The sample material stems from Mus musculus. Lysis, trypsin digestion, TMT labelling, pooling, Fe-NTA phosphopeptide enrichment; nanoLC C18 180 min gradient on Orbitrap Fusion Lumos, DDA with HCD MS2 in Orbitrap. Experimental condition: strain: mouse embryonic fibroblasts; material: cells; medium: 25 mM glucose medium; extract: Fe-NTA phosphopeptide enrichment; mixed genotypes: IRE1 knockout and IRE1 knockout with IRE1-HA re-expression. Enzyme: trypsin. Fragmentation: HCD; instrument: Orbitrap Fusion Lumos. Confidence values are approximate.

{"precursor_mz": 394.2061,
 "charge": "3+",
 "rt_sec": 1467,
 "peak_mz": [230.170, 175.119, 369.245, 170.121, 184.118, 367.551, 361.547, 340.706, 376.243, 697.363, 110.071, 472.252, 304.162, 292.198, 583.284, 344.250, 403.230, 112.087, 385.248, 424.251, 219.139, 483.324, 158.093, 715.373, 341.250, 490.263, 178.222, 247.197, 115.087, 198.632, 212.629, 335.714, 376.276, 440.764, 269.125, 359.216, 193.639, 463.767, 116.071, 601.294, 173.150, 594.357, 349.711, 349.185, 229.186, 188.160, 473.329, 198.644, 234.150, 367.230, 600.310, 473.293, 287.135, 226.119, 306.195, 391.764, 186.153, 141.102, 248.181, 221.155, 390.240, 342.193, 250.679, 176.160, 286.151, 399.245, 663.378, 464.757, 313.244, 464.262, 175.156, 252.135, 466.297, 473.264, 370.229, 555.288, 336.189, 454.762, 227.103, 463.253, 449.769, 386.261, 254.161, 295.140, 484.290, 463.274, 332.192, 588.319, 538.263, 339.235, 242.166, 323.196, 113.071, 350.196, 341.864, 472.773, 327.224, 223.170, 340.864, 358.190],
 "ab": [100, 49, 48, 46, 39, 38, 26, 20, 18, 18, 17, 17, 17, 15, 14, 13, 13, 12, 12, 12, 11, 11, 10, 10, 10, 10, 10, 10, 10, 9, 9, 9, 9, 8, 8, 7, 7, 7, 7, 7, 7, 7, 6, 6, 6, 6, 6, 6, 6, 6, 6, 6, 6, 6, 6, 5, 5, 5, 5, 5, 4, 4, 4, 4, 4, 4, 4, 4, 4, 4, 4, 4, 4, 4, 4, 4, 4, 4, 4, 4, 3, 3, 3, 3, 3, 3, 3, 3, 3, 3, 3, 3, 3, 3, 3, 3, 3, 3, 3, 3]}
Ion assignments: 175.12 (y1+ +R); 304.16 (y2+ +E); 403.23 (y3+ +V); 193.64 (b1++ +[+229.1629]-R); 483.32 (b2+ +P); 242.17 (b2++); 306.20 (b3++ +Q); 158.09 (y1-NH3+); 286.15 (y2-H2O+); 287.14 (y2-NH3+); 472.25 (y4-H3PO4+); 600.31 (y5-H3PO4+); 697.36 (y6-H3PO4+); 349.19 (y6-H3PO4++); 466.30 (b2-NH3+); 594.36 (b3-NH3+); 340.71 (b4-H3PO4++); 390.24 (b5-H3PO4++); 454.76 (b6-H3PO4++); 361.55 (parent-H3PO4+++); 112.09 (immonium R-NH3); 230.17 (tag ion)
Best match: [+229.1629]-RPQS[+79.9663]VER
Match confidence: 99%
Runners-up: none
Intensity explained: 36% | Cleavages seen: 6 of 6 | Protein match: Etoposide-induced protein 2.4 (Ei24, Q61070) | Position in protein: 53-59 | Taxon: Mus musculus | Neutral mass: 1179.596 Da